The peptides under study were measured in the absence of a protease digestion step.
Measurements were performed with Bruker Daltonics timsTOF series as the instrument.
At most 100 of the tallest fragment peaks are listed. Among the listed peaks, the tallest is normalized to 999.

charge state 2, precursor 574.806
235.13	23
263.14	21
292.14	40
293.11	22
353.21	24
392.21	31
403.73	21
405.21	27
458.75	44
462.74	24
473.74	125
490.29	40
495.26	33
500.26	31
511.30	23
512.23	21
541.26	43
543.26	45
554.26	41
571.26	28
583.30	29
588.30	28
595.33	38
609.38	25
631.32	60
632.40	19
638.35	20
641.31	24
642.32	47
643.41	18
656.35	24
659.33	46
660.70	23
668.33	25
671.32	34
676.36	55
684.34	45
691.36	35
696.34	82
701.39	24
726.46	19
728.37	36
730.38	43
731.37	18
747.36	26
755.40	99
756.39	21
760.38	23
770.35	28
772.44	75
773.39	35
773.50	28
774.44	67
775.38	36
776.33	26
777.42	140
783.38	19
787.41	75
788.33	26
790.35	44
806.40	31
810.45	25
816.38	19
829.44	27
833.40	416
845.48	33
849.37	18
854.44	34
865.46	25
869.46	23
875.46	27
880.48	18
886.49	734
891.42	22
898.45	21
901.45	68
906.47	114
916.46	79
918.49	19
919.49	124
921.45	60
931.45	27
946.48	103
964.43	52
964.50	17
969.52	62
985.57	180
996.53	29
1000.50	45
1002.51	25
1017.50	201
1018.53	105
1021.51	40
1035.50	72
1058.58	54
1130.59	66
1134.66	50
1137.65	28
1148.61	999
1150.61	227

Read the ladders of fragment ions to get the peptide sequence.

At charge 2+, a precursor m/z of 574.806 gives a neutral mass of 1147.597 Da.

The y-ion series, read from the C-terminus, with a start of 19.018 (water plus a proton):
y(n) 609.38: +590.36 = a gap (residues unknown)
y(n) 772.44: +163.06 = Y
y(n) 886.49: +114.05 = N
y(n) 985.57: +99.08 = V
From the final y ion to the full peptide (MH+): 163.03 = Y

Beginning at a proton (1.007), read the b ions from the N-terminus:
b2 263.14: +262.13 = a gap that could be V + Y
b(n) 696.34: +433.20 = a gap (residues unknown)
b(n) 833.40: +137.06 = H
b(n) 946.48: +113.08 = L/I
b(n) 1017.50: +71.02 = A
Difference between MH+ less water and the last b ion: 113.09 = L/I

Between the cleavages of b 696.34 and y 609.38, by the precursor mass: 156.11 = R

The matching sequence is YVNYRHLAL, which has a calculated mass of 1147.614 Da. The mass differences alone cannot distinguish L from I.

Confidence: firm, 99%
Assigned peaks: [(263.14, "b2"), (473.74, "b7++"), (500.26, "b8-H2O++"), (609.38, "y5"), (696.34, "b5"), (755.40, "y6-NH3"), (756.39, "y6-NH3 13C"), (772.44, "y6"), (816.38, "b6-NH3"), (833.40, "b6"), (869.46, "y7-NH3"), (886.49, "y7"), (918.49, "a7"), (946.48, "b7"), (985.57, "y8"), (1000.50, "b8-NH3"), (1017.50, "b8"), (1148.61, "p")]
Likely interfering peptide: MIEPRTLQY [z=2] - b6 728.37, y6 777.42, y7 906.47, b8 969.52